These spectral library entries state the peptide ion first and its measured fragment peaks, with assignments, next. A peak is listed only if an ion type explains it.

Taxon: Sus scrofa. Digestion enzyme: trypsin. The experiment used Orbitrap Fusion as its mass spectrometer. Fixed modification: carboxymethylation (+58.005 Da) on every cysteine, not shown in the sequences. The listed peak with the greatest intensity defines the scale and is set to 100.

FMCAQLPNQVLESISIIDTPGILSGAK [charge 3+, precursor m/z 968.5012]
  243.135|8 LE internal
  251.123|10 a2
  361.116|10 CAQ internal
  440.125|9 b3
  475.292|22 y5
  552.318|13 PNQVL internal
  639.224|17 b5
  681.361|25 PNQVLE internal
  742.449|54 y8
  752.315|60 b6
  843.498|39 y9
  958.520|74 y10
  1071.605|100 y11
  1091.476|11 b9
  1184.684|29 y12
  1190.530|29 b10
  1271.720|85 y13
  1303.593|12 b11
Probability correct: 99%

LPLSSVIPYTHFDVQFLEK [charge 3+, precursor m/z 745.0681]
  183.149|63 a2
  187.107|7 SV internal
  211.144|50 b2
  256.130|17 SSV-H2O internal
  258.144|9 y2-H2O
  274.140|8 SSV internal
  276.155|11 y2
  298.177|13 PLS internal
  324.227|10 b3
  362.171|7 PYT internal
  387.225|13 LSSV internal
  484.277|10 PLSSV internal
  579.351|5 b6-H2O
  581.801|9 y9 2+
  582.300|11 y9 2+ M+1
  597.363|20 b6
  664.367|5 y5
  707.374|40 y18 3+
  710.448|9 b7
  739.400|6 parent-NH3 3+
  753.875|7 y12-NH3 2+
  762.383|100 y12 2+
  818.926|31 y13 2+
  868.464|9 y14 2+
  878.459|21 y7
  911.968|20 y15 2+
  912.475|31 y15 2+ M+1
  946.489|8 y16-H2O 2+
  955.492|54 y16 2+
  955.991|71 y16 2+ M+1
  1012.034|27 y17 2+
  1025.531|33 y8
  1071.625|6 b10
  1162.594|17 y9
  1246.606|6 y10-NH3
  1263.659|6 y10
  1523.751|59 y12
Probability correct: 99%

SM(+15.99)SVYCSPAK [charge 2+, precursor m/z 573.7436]
  129.102|22 y1-H2O
  130.086|4 y1-NH3
  147.112|10 y1
  171.076|14 b2-CH4SO
  187.107|2 SV internal
  201.123|3 y2-NH3
  235.074|33 b2
  258.108|5 b3-CH4SO
  304.096|15 b3-H2O
  315.203|24 y3
  322.106|11 b3
  402.235|12 y4
  403.165|11 b4-H2O
  521.218|2 y9-H2O 2+
  530.232|4 y9 2+
  541.746|24 parent-CH4SO 2+
  563.249|14 y5
  564.743|8 parent-H2O 2+
  726.314|65 y6
  825.382|22 y7
  894.406|10 y8-H2O
  912.413|100 y8
Probability correct: 99%